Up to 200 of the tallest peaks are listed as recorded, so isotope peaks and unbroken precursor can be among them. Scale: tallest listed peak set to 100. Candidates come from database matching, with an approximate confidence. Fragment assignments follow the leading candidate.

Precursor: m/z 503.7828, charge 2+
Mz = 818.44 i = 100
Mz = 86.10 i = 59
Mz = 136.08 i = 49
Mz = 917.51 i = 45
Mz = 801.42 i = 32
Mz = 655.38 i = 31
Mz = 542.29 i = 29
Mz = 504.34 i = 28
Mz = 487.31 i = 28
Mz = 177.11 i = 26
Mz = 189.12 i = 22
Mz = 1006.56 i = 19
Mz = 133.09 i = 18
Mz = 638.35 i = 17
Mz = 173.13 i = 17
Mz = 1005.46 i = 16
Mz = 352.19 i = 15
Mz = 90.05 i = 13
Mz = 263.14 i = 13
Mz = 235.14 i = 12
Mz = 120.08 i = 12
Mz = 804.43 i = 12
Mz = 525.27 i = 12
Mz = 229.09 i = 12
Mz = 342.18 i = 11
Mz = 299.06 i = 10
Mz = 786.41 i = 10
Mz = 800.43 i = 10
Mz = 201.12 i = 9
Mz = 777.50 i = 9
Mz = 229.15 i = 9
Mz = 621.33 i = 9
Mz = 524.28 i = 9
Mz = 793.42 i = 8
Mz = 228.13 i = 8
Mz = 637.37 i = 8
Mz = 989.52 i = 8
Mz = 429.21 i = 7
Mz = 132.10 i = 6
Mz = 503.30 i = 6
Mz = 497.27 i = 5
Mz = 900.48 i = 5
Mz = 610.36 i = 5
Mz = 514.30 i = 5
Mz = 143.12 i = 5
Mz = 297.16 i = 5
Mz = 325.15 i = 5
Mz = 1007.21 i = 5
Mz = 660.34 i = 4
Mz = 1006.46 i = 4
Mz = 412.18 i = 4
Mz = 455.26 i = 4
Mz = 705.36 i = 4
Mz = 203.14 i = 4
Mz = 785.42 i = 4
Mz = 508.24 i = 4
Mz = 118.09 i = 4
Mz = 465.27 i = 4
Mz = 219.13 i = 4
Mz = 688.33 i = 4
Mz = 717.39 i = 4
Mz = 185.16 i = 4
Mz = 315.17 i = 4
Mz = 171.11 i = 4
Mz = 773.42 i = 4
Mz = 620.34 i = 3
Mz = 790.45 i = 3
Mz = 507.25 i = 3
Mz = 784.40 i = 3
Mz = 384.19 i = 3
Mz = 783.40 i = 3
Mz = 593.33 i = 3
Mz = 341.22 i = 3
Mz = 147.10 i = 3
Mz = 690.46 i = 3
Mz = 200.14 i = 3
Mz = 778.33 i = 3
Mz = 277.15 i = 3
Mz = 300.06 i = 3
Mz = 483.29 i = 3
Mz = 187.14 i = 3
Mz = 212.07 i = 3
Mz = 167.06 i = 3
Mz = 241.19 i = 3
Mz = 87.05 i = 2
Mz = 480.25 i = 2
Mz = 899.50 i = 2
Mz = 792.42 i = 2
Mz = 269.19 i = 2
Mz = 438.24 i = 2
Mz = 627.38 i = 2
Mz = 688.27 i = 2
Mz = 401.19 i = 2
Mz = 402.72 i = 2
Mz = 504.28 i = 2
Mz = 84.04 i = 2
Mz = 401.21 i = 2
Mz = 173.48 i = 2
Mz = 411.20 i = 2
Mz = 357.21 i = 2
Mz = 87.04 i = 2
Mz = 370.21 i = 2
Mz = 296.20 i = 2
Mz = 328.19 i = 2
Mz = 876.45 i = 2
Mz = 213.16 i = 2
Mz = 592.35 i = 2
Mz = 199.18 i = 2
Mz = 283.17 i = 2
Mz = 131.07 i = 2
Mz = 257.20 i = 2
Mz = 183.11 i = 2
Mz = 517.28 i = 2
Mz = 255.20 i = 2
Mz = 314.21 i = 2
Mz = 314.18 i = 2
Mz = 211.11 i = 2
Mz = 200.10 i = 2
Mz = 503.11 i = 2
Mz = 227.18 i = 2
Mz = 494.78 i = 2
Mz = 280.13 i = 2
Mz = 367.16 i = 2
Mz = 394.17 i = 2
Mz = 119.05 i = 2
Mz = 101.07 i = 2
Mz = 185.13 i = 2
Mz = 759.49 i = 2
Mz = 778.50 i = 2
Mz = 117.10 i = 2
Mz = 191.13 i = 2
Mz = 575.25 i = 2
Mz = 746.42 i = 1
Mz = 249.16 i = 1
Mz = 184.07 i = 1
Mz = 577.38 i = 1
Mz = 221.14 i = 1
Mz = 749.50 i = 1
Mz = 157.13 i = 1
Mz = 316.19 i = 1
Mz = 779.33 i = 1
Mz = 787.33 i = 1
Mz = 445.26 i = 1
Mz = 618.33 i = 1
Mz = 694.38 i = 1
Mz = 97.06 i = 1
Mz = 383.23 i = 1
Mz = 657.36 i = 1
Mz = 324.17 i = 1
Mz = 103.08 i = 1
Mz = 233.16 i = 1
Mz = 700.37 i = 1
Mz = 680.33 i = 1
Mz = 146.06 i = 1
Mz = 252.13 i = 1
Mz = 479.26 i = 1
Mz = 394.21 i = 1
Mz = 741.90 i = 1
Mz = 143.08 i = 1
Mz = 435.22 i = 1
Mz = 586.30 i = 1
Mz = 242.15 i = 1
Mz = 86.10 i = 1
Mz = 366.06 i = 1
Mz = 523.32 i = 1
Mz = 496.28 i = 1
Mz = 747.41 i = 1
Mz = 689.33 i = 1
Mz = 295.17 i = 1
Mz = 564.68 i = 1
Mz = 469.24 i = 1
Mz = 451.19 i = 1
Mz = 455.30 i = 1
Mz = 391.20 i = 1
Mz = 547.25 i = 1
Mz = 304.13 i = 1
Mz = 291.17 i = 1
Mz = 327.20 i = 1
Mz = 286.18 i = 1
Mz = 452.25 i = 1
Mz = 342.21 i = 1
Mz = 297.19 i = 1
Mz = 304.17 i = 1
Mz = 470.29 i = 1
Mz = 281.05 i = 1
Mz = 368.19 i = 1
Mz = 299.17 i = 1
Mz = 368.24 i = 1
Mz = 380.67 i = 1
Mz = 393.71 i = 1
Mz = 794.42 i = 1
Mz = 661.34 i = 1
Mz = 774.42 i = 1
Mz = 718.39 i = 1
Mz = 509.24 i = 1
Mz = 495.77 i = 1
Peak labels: 86.10 Imm-L/I | 87.05 Imm-N | 90.05 y1 | 136.08 Imm-Y | 171.11 y2-H2O | 173.13 a2 | 183.11 b2-H2O | 189.12 y2 | 199.18 LI-CO internal | 200.14 LN-CO internal | 201.12 b2 | 227.18 LI internal | 228.13 LN internal | 229.09 NN internal | 235.14 YV-CO internal | 249.16 IY-CO internal | 263.14 YV internal | 277.15 IY internal | 297.16 b3-H2O | 315.17 b3 | 341.22 NLI internal | 342.18 LNN internal | 352.19 y3 | 401.21 a4 | 411.20 b4-H2O | 412.18 b4-NH3 | 429.21 b4 | 455.26 LNNL internal | 465.27 y4 | 494.78 p-H2O²⁺ | 504.28 NLIY internal | 514.30 a5 | 524.28 b5-H2O | 525.27 b5-NH3 | 542.29 b5 | 627.38 a6 | 637.37 b6-H2O | 638.35 b6-NH3 | 655.38 b6 | 790.45 a7 | 800.43 b7-H2O | 801.42 b7-NH3 | 818.44 b7 | 899.50 b8-H2O | 900.48 b8-NH3 | 917.51 b8 | 1006.56 p
Best hit: SLNNLIYVA (prob. 99%)
Modified residues: none
Molecular formula: C46H75N11O14
Calculated mass: 1005.5495 Da
Matched intensity: 57%
Backbone bonds with an ion: 7 of 8
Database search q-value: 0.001
From protein: Kelch-like protein 24 (KLHL24, Q6TFL4)
Precursor neutral mass: 1005.551 Da
Residues the ladder does not order: S1-L2

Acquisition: Taxon: Homo sapiens. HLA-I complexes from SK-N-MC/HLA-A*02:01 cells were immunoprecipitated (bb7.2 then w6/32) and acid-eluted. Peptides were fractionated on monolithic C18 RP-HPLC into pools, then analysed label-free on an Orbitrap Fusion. Prep note: protease digestion skipped. MS used: Orbitrap Fusion.